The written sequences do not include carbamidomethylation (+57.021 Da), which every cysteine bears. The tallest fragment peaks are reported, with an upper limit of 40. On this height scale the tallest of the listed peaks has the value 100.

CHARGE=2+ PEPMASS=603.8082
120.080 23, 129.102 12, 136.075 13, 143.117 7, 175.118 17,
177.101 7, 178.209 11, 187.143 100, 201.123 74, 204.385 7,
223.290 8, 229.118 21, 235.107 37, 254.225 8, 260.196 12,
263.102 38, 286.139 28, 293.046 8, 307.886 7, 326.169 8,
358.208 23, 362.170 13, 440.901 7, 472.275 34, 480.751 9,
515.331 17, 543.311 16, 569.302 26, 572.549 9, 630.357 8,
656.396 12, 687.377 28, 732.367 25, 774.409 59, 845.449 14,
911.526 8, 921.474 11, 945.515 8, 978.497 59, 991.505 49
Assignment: DLGFSGDQVIR
Reliability: firm
Next best: none in contention
PTMs: none; Elemental formula: C52H83N15O18; Calculated monoisotopic mass: 1205.6041 Da; Intensity explained: 44%; Bonds covered: 7 of 10; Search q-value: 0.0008; Measured neutral mass: 1205.602 Da; Order not fixed by the main ion series: D1-L2, Q8-I10
Fragment matches: 201.12 a2+ | 978.50 y9+ | 774.41 y7+ | 235.11 int FS | 286.14 b3+ | 687.38 y6+ | 120.08 imm(F) | 229.12 b2+ | 515.33 y4+ | 175.12 y1+ | 921.47 y8+ | 480.75 y9-H2O++ | 630.36 y5+

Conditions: Species of origin: Flavobacterium johnsoniae UW101. Cells fractionated into membrane, soluble and culture fluid; SDS-PAGE, 12 gel bands excised, in-gel trypsin digestion; label-free LC-MS/MS on Orbitrap Fusion Lumos. Conditions of this sample: strain: UW101; extract: SDS-PAGE gel bands, trypsin digest. Enzymatic digestion was performed using trypsin. The mass spectrometer was Orbitrap Fusion Lumos.